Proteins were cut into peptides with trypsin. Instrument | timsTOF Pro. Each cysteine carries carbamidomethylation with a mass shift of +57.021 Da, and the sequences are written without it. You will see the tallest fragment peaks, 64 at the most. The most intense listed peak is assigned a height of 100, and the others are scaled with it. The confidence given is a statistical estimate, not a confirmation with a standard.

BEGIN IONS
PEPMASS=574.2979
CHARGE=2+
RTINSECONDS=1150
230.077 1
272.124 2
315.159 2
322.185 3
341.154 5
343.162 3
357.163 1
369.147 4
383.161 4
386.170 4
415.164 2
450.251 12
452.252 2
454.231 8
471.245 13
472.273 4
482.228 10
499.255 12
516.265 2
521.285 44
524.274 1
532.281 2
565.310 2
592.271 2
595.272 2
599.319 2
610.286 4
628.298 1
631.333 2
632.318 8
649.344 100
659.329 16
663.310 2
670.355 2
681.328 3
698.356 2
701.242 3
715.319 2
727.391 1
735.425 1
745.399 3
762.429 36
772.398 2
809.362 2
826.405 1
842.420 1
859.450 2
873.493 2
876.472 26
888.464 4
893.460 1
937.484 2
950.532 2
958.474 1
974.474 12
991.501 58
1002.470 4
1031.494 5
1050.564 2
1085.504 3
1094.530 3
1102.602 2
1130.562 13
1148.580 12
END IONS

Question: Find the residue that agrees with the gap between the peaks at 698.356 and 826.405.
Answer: The gap amounts to 128.049; the matching residue is glutamine (Q) at residue mass 128.059.

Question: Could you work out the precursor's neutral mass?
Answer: 1146.581 Da, found by subtracting 1.00728 from the m/z and multiplying the difference by 2.

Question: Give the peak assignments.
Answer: 322.19 is y2+; 450.25 is y3+; 521.29 is y4+; 649.34 is y5+; 762.43 is y6+; 876.47 is y7+; 991.50 is y8+; 272.12 is b3+; 386.17 is b4+; 499.26 is b5+; 698.36 is b7+; 826.41 is b8+; 632.32 is y5-NH3+; 745.40 is y6-NH3+; 859.45 is y7-NH3+; 974.47 is y8-NH3+; 369.15 is b4-NH3+; 482.23 is b5-NH3+; 610.29 is b6-NH3+; 681.33 is b7-NH3+; 670.36 is a7+; 230.08 is int DN; 343.16 is int DNI

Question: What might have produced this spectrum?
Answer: GVDNIQAQFR (0.99)

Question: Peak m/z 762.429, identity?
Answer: The ion observed at m/z 762.429 is y6+. It represents the last 6 residues (IQAQFR), charge 1+.